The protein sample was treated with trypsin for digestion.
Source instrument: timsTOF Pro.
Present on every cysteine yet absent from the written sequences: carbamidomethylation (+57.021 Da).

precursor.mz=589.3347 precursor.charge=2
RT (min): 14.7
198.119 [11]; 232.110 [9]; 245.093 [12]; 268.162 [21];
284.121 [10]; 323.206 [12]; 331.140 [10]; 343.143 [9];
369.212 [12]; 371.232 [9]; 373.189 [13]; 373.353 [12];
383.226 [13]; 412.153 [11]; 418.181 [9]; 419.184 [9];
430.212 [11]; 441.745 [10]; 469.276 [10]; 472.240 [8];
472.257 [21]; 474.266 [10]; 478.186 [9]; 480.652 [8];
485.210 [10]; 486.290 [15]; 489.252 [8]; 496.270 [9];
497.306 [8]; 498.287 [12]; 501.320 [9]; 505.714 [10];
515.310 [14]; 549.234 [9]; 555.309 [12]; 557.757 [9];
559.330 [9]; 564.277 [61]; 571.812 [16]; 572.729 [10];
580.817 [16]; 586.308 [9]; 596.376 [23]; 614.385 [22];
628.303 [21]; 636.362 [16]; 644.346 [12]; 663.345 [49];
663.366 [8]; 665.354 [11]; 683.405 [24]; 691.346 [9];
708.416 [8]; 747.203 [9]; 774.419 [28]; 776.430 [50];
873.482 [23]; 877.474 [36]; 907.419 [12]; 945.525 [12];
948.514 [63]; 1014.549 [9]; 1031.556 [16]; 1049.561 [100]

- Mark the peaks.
  y5 at 564.277 | y6 +V at 663.345 | y7 +L at 776.430 | y8 +T at 877.474 | y9 +A at 948.514 | y10 +T at 1049.561 | b5 at 515.310 | b6 +V at 614.385 | b7 +C at 774.419 | b8 +V at 873.482 | b10 +AS at 1031.556 | b5-H2O at 497.306 | b5-NH3 at 498.287 | b6-H2O at 596.376 | parent-NH3²⁺ at 580.817 | internal CVA at 331.140 | internal LVC at 373.189 | internal VCVA at 430.212 | internal LVCV at 472.257

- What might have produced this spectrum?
  #1 KTATLVCVASK: firm

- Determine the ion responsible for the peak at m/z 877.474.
  Identity of m/z 877.474: y8 - the last 8 residues (TLVCVASK), charge 1+.

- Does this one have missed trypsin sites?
  The peptide has 1, after K1.

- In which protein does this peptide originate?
  Ig-like domain-containing protein (A0A8C1XTQ9, Cyprinus carpio), residues 82 to 92 (shared; other genes: 9).